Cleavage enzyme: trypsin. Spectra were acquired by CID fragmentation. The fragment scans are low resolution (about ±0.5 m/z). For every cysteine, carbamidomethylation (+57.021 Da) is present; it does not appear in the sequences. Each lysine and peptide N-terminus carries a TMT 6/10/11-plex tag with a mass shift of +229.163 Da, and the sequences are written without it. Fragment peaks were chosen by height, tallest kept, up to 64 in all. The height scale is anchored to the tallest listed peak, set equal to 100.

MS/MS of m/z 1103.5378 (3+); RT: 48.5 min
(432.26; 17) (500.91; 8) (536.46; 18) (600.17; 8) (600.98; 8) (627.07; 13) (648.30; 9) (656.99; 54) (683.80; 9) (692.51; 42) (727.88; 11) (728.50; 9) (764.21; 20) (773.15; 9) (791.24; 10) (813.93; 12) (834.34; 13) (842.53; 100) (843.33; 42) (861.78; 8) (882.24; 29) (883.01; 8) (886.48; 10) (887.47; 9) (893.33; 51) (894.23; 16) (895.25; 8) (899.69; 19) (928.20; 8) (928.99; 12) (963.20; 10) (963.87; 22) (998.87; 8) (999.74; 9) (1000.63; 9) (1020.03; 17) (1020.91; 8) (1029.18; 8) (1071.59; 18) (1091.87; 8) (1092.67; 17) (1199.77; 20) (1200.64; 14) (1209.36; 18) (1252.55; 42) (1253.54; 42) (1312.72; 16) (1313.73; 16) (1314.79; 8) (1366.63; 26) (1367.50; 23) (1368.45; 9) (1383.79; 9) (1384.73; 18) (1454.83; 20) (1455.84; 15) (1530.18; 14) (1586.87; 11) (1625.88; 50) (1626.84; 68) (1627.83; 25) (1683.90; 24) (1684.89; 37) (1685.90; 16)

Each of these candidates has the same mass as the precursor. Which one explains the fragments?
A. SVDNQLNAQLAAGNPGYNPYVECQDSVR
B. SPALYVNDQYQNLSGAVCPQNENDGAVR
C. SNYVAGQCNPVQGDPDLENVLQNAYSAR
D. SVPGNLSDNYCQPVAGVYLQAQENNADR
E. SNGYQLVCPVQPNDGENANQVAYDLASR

Answer: A (SVDNQLNAQLAAGNPGYNPYVECQDSVR). Matched fragment ions of the b and y series: 22 for A, 0 for B, 1 for C, 2 for D and 2 for E.

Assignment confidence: very strong
Peaks accounted for: 842.53 is y14^2+, 656.99 is b10^2+, 893.33 is y7, 1625.88 is b14, 1252.55 is y10, 692.51 is b11^2+, 1253.54 is y10 iso1, 1366.63 is y11, 1683.90 is y14, 1367.50 is y11 iso1, 1454.83 is b12, 1199.77 is b21-H2O^2+ or b9, 899.69 is y15^2+, 1071.59 is b8, 536.46 is b8^2+, 1020.03 is b18-H2O^2+, 1312.72 is b10, 1313.73 is b10 iso1, 894.23 is y7 iso1, 1455.84 is b12 iso1, 627.07 is y10^2+, 886.48 is b6, 963.20 is b17-H2O^2+ or y17^2+, 1383.79 is b11, 683.80 is y11^2+, 500.91 is b7^2+, 998.87 is y18^2+, 928.20 is y16^2+, 861.78 is b15^2+, 1029.18 is b18^2+